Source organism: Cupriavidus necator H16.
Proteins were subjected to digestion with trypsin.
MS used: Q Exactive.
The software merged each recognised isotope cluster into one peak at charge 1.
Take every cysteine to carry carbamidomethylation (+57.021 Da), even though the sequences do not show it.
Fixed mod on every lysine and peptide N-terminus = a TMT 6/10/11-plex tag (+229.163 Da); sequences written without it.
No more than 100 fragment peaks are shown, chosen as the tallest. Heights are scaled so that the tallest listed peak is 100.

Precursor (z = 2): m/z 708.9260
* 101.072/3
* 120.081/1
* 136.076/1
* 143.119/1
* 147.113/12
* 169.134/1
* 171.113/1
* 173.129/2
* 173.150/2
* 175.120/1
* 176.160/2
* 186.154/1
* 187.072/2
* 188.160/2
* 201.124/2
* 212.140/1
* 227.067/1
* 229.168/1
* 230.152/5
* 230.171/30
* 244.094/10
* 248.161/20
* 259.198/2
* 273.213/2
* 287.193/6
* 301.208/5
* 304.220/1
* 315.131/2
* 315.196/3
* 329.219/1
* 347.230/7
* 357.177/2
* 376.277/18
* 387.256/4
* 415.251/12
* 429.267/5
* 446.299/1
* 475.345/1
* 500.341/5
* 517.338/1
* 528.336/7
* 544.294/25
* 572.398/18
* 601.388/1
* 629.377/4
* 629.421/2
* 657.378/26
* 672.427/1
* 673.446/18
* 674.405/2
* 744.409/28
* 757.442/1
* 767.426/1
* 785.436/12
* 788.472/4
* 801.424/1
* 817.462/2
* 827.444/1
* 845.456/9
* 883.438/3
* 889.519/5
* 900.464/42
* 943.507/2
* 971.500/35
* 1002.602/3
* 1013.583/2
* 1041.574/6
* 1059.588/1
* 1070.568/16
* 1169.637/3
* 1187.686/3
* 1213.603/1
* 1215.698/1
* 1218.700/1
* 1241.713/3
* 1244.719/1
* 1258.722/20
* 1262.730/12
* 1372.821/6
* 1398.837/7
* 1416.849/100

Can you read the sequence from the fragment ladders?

The precursor ion (m/z 708.9260, charge 2+) has a neutral mass of 1415.837 Da.

From a start of water plus a proton (19.018), the y ions read from the C-terminal end:
y1 376.277: +357.259 = K(+229.16)
y2 475.345: +99.068 = V
y3 572.398: +97.053 = P
y4 673.446: +101.048 = T
y5 788.472: +115.026 = D
y6 889.519: +101.047 = T
y7 1002.602: +113.083 = L/I
End of the y ladder to MH+: 414.24 = a gap (could be A + N, or G + Q, after taking off the terminal +229.16, in either order)

b fragments, read from the N-terminus, starting with one proton (1.007):
b1 287.193: +286.186 = G with the terminal +229.16
b2 415.251: +128.058 = Q
b3 528.336: +113.085 = L/I
b4 629.377: +101.041 = T
b5 744.409: +115.032 = D
b6 845.456: +101.047 = T
b8 1041.574: +196.118 = a gap (could be P + V, in either order)
Gap from the last b ion to MH+ - H2O: 357.26 = K(+229.16)

The matched peptide is GQLTDTPVK, calculated mass 1415.839 Da. Note that the steps do not separate L from I.

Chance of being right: 0.99
Peak identities:
| m/z | ion |
|---|---|
| 101.072 | imm Q |
| 230.171 | intact tag |
| 259.198 | a1 |
| 287.193 | b1 |
| 376.277 | y1 |
| 387.256 | a2 |
| 415.251 | b2 |
| 475.345 | y2 |
| 500.341 | a3 |
| 528.336 | b3 |
| 572.398 | y3 |
| 601.388 | a4 |
| 629.377 | b4 |
| 673.446 | y4 |
| 744.409 | b5 |
| 788.472 | y5 |
| 817.462 | a6 |
| 827.444 | b6-H2O |
| 845.456 | b6 |
| 889.519 | y6 |
| 1002.602 | y7 |
| 1013.583 | a8 |
| 1041.574 | b8 |
| 1416.849 | p |